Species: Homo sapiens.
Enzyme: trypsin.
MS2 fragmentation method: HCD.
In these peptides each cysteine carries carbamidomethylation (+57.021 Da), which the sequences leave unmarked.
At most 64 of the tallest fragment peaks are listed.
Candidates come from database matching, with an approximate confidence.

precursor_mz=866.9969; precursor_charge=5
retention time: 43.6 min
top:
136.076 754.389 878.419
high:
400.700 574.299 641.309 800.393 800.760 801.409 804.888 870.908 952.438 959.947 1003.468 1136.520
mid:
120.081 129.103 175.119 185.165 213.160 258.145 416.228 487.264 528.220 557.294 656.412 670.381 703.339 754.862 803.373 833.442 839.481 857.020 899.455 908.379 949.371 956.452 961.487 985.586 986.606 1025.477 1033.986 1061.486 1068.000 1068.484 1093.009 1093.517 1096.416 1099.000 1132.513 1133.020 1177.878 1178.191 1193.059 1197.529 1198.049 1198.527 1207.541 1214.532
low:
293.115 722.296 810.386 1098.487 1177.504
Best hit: KEDALLYQSKGYNDDYYEESYFTTRTYGEPESAGPSR via the M+1 peak
How sure: strong
Mods: none; Explained intensity: 52%; Backbone bonds with an ion: 18 of 36; Observed mass: 4329.948 Da (M+1 peak); Order not shown by the fragments: K1-E2, D3-L5, Q8-D15, T23-E29, G34-S36
Labelled peaks: 175.119 y1, 416.228 y4, 487.264 y5, 574.299 y6, 703.339 y7, 800.393 y8, 400.700 y8++, 804.888 y15++, 878.419 y16++, 959.947 y17++, 1003.468 y18++, 1068.000 y19++, 1132.513 y20++, 258.145 b2, 557.294 b5, 670.381 b6, 833.442 b7, 870.908 b15++, 952.438 b16++, 1033.986 b17++, 1098.487 b18++, 1197.529 b20-H2O++, 293.115 int YE, 120.081 immonium F, 136.076 immonium Y, 1133.020 y20++ M+1